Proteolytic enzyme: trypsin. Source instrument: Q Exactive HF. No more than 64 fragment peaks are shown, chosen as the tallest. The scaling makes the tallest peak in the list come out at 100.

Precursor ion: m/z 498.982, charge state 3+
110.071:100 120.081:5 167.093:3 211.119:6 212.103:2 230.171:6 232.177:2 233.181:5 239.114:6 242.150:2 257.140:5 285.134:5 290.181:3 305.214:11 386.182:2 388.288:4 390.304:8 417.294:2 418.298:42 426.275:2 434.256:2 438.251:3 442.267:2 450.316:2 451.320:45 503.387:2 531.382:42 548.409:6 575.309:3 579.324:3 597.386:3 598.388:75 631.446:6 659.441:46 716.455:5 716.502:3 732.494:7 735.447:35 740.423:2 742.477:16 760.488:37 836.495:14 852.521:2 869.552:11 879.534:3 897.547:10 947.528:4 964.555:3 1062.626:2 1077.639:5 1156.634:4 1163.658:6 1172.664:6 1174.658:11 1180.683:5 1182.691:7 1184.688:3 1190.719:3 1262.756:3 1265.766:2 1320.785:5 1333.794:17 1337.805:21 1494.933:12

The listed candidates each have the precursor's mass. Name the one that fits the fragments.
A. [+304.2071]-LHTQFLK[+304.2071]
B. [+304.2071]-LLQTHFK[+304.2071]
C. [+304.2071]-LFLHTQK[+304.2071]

Candidate B.

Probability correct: 99%
Peak identities: 110.071 = immonium H; 120.081 = immonium F; 211.119 = int. TH-CO; 239.114 = int. TH; 242.150 = int. LQ; 257.140 = int. HF-CO; 285.134 = int. HF; 305.214 = whole tag; 386.182 = int. THF; 390.304 = a1; 418.298 = b1; 451.320 = y1; 503.387 = a2; 531.382 = b2; 598.388 = y2; 631.446 = a3; 659.441 = b3; 732.494 = a4; 735.447 = y3; 742.477 = b4-H2O; 760.488 = b4; 836.495 = y4; 869.552 = a5; 879.534 = b5-H2O; 897.547 = b5; 947.528 = y5-NH3; 964.555 = y5; 1077.639 = y6; 1494.933 = prec